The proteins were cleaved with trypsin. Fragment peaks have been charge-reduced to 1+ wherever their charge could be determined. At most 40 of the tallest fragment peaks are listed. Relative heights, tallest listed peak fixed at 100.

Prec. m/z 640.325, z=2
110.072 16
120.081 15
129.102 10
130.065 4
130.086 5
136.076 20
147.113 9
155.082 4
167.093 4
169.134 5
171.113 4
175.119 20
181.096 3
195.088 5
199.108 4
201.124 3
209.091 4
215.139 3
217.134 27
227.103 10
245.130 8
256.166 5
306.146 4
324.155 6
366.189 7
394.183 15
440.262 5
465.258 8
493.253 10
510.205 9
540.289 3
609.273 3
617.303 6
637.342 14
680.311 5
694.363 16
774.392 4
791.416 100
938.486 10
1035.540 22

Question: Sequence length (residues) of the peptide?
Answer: Residue count: 11.

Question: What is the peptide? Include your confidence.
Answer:
- (+42.01)-TTPFPGPHIDR (very high, 99%)

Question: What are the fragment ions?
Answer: 110.072 (H immonium) | 120.081 (F immonium) | 155.082 (int. PG) | 171.113 (int. TP-CO) | 175.119 (y1) | 181.096 (int. TP-H2O) | 199.108 (int. TP) | 217.134 (int. PF-CO) | 227.103 (b2-H2O) | 245.130 (int. PF) | 324.155 (b3-H2O) | 540.289 (y4) | 617.303 (int. PGPHID) | 637.342 (y5) | 694.363 (y6) | 774.392 (y7-NH3) | 791.416 (y7) | 938.486 (y8) | 1035.540 (y9)

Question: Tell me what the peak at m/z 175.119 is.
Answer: At m/z 175.119 the ion is y1, which denotes the last residue (R), charge 1+.

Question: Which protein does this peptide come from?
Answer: General transcription factor IIF subunit 2 (LOC118273001, A0A9R0D9X4, Spodoptera frugiperda), residues 2 to 12.